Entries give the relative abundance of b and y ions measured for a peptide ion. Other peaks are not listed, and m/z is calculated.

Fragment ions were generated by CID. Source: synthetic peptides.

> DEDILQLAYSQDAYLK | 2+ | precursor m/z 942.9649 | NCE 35
360.1038 103 b3
423.2602 111 y3
473.1878 541 b4
494.2427 46 y8^2+
494.2973 46 y4
586.2719 217 b5
586.3033 217 y10^2+
609.3243 141 y5
650.3326 80 y11^2+
714.3304 176 b6
737.3828 241 y6
763.4167 129 y13^2+
820.9302 122 y14^2+
824.4149 739 y7
827.4146 719 b7
885.4514 152 y15^2+
898.4517 964 b8
987.4782 999 y8
1058.5153 776 y9
1061.5150 628 b9
1148.5470 142 b10
1171.5994 536 y10
1276.6056 152 b11
1299.6580 340 y11
1391.6326 72 b12
1412.7421 503 y12
1462.6697 204 b13
1525.8260 77 y13
1625.7329 217 b14
1640.8530 19 y14
1738.8170 304 b15

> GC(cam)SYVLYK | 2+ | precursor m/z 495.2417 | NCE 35
147.1128 11 y1
218.0594 239 b2
305.0914 58 b3
310.1761 117 y2
386.7156 2 y6^2+
423.2602 97 y3
466.7310 44 y7^2+
468.1548 17 b4
522.3286 53 y4
567.2231 44 b5
680.3073 96 b6
685.3920 200 y5
772.4240 999 y6
843.3705 86 b7
932.4546 1 y7

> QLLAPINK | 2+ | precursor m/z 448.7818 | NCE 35
147.1128 6 y1
236.1499 5 y4^2+
242.1499 59 b2
261.1557 16 y2
328.2105 46 y6^2+
355.2340 36 b3
374.2398 4 y3
384.7525 1 y7^2+
426.2711 13 b4
471.2926 999 y4
542.3297 164 y5
636.4079 3 b6
655.4138 176 y6
750.4509 6 b7
768.4978 1 y7

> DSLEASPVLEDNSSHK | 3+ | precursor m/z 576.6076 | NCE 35
186.1055 8 y3^2+
203.0663 35 b2
284.1717 11 y2
316.1503 36 b3
344.1565 2 y6^2+
371.2037 19 y3
445.1929 79 b4
458.2358 7 y4
514.7540 134 y9^2+
516.2300 32 b5
563.2804 72 y10^2+
572.2787 2 y5
603.2620 5 b6
606.7964 267 y11^2+
642.3149 642 y12^2+
687.3057 14 y6
700.3148 23 b7
706.8362 999 y13^2+
763.3783 540 y14^2+
791.3550 12 b15^2+
799.3832 4 b8
806.8943 6 y15^2+
912.4673 3 b9
929.4323 1 y8
1156.5369 1 b11
1283.6227 1 y12
1357.6118 1 b13

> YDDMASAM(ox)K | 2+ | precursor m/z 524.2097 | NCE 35
262.1309 39 y5^2+
279.0975 347 b2
294.1482 61 y2
365.1853 98 y3
385.1646 37 y7^2+
394.1245 436 b3
442.6780 50 y8^2+
452.2173 488 y4
525.1650 9 b4
596.2021 105 b5
654.2949 249 y6
683.2341 39 b6
754.2712 33 b7
769.3219 999 y7
884.3488 260 y8
901.3066 167 b8

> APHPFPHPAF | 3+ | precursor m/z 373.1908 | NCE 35
153.5817 2 b3^2+
166.0863 246 y1
169.0972 26 b2
202.1080 1 b4^2+
236.1212 9 y4^2+
237.1234 16 y2
275.6423 48 b5^2+
284.6476 7 y5^2+
306.1561 84 b3
324.1686 101 b6^2+
334.1761 129 y3
358.1818 51 y6^2+
392.6981 270 b7^2+
403.2088 9 b4
406.7081 225 y7^2+
441.2245 30 b8^2+
471.2350 6 y4
475.2376 22 y8^2+
476.7430 999 b9^2+
523.7640 504 y9^2+
550.2772 10 b5
568.2878 85 y5
647.3300 15 b6
715.3562 1 y6
784.3889 6 b7
812.4090 34 y7

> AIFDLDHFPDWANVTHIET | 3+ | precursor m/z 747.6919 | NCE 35
249.1081 20 y2
250.1292 1 y4^2+
300.6530 1 y5^2+
332.1969 39 b3
350.1872 5 y6^2+
362.1922 28 y3
407.2087 30 y7^2+
442.7273 12 y8^2+
447.2238 49 b4
480.2347 105 b8^2+
499.2511 104 y4
528.7611 37 b9^2+
535.7669 73 y9^2+
560.3079 66 b5
586.2745 130 b10^2+
593.2804 30 y10^2+
600.2988 377 y5
641.8068 132 y11^2+
675.3348 70 b6
679.3142 925 b11^2+
699.3672 410 y6
714.8328 999 b12^2+
715.3409 999 y12^2+
771.8542 501 b13^2+
783.8704 27 y13^2+
812.3937 79 b7
813.4101 500 y7
884.4472 250 y8
897.9259 27 y15^2+
959.4622 187 b8
1056.5149 15 b9
1070.5265 58 y9
1085.5156 16 y18^2+
1171.5419 185 b10
1185.5535 5 y10
1282.6062 10 y11
1357.6212 51 b11
1428.6583 40 b12
1429.6747 31 y12
1542.7012 6 b13
1566.7335 1 y13

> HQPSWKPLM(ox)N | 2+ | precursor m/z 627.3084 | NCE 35
266.1248 257 b2
280.0962 13 y2
309.6676 1 y5^2+
363.1775 1 b3
393.1802 2 y3
431.2219 1 b7^2+
446.2233 8 y7^2+
450.2096 4 b4
487.7640 4 b8^2+
490.2330 123 y4
494.7497 11 y8^2+
558.7789 62 y9^2+
561.2817 36 b9^2+
618.3279 150 y5
636.2889 22 b5
764.3839 63 b6
804.4073 11 y6
861.4366 1 b7
891.4393 12 y7
974.5207 10 b8
988.4921 999 y8
1116.5507 7 y9
1121.5560 1 b9

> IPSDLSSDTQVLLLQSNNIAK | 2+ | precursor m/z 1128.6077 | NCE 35
413.2031 61 b4
445.2769 50 y4
526.2871 121 b5
557.3350 81 y10^2+
613.3192 111 b6
646.3519 296 y6
721.4223 76 y13^2+
774.4105 496 y7
887.4945 912 y8
916.4258 257 b9
1000.5786 681 y9
1023.5393 244 y19^2+
1044.4844 136 b10
1072.0657 122 y20^2+
1113.6626 999 y10
1143.5529 290 b11
1212.7311 137 y11
1256.6368 427 b12
1340.7897 127 y12
1369.7209 160 b13
1441.8373 333 y13
1482.8051 310 b14
1556.8643 370 y14
1610.8635 231 b15
1643.8962 157 y15
1697.8956 73 b16
1730.9283 387 y16
1811.9385 87 b17
1844.0123 205 y17

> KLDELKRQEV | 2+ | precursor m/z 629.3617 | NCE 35
242.1863 105 b2
247.1288 9 y2
300.1736 36 b5^2+
330.1954 32 y5^2+
357.2133 349 b3
364.2211 21 b6^2+
375.1874 51 y3
442.2716 137 b7^2+
451.2587 274 y7^2+
486.2558 112 b4
506.3009 309 b8^2+
508.7722 447 y8^2+
531.2885 662 y4
565.3142 826 y9^2+
570.8222 999 b9^2+
599.3399 224 b5
659.3835 421 y5
727.4349 192 b6
772.4676 334 y6
883.5359 202 b7
901.5101 596 y7
1011.5945 15 b8
1016.5371 574 y8
1129.6212 195 y9
1140.6372 15 b9

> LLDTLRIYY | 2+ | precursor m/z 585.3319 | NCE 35
182.0812 180 y1
227.1754 255 b2
342.2024 134 b3
345.1445 382 y2
356.7213 14 b6^2+
413.2633 27 b7^2+
443.2500 98 b4
458.2286 58 y3
472.2478 49 y7^2+
494.7949 513 b8^2+
528.7899 48 y8^2+
556.3341 125 b5
614.3297 288 y4
712.4352 226 b6
727.4138 161 y5
825.5193 627 b7
828.4614 233 y6
943.4883 999 y7
988.5826 737 b8
1056.5724 40 y8

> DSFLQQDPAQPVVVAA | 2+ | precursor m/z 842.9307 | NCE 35
260.1605 67 y3
350.1347 90 b3
359.2289 85 y4
458.2973 23 y5
463.2187 209 b4
555.3501 999 y6
591.2773 227 b5
683.4086 315 y7
719.3359 774 b6
754.4457 511 y8
834.3629 348 b7
851.4985 315 y9

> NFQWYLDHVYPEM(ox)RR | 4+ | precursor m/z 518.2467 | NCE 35
160.0900 1 y3^3+
166.1137 1 y2^2+
175.1190 31 y1
203.1042 3 y4^3+
235.4551 52 y5^3+
239.6314 112 y3^2+
262.1186 165 b2
304.1527 6 y4^2+
322.8324 5 y7^3+
331.2201 4 y2
352.6790 11 y5^2+
368.5187 66 y8^3+
390.1772 97 b3
406.8610 41 y9^3+
434.2107 29 y6^2+
444.5557 77 y10^3+
478.2555 17 y3
483.7449 31 y7^2+
552.2744 85 y8^2+
552.7485 85 b8^2+
576.2565 57 b4
602.2827 12 b9^2+
603.6227 999 y13^3+
607.2980 12 y4
609.7878 33 y9^2+
632.6226 10 b14^3+
652.6456 201 y14^3+
666.3299 63 y10^2+
683.8144 12 b10^2+
704.3508 12 y5
739.3198 18 b5
747.8616 98 y11^2+
796.8621 24 b12^2+
840.9012 26 y12^2+
852.4039 4 b6
867.4141 1 y6
870.3798 1 b13^2+
966.4825 1 y7
967.4308 7 b7
978.4647 1 y14^2+
1203.5582 5 b9
1331.6525 3 y10
1366.6215 7 b10